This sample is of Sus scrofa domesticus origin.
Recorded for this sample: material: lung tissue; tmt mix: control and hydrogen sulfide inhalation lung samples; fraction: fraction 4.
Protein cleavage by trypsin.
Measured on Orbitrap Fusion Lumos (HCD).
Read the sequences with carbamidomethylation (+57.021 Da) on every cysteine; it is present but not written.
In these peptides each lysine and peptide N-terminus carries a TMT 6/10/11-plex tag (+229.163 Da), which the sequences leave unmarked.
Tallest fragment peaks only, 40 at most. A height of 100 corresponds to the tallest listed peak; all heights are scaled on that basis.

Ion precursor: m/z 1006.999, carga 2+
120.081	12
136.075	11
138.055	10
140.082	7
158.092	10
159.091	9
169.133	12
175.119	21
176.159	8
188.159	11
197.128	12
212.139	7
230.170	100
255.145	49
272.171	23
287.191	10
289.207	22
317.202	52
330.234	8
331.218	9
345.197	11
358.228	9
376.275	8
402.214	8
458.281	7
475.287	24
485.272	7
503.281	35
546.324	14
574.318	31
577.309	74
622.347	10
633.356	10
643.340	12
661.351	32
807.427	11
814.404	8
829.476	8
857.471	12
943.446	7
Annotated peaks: F immonium = 120.081, Y immonium = 136.075, y1-NH3 = 158.092, W immonium = 159.091, internal-PV-CO = 169.133, y1 = 175.119, internal-PV = 197.128, cleaved tag = 230.170, y2-NH3 = 255.145, y2 = 272.171, a1 = 289.207, b1 = 317.202, y3-NH3 = 402.214, a2 = 475.287, b2-H2O = 485.272, b2 = 503.281, a3 = 546.324, b3 = 574.318, y5 = 577.309, a4 = 633.356, b4-H2O = 643.340, b4 = 661.351, a6 = 829.476, b6 = 857.471
Best hit: SWASPVYTEADGTFPR, 99%
PTMs: only the fixed ones | Calculated monoisotopic mass: 2011.9842 Da | Matched intensity: 81% | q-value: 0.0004 | Order taken from the database: P5-V6, Y7-D11, G12-F14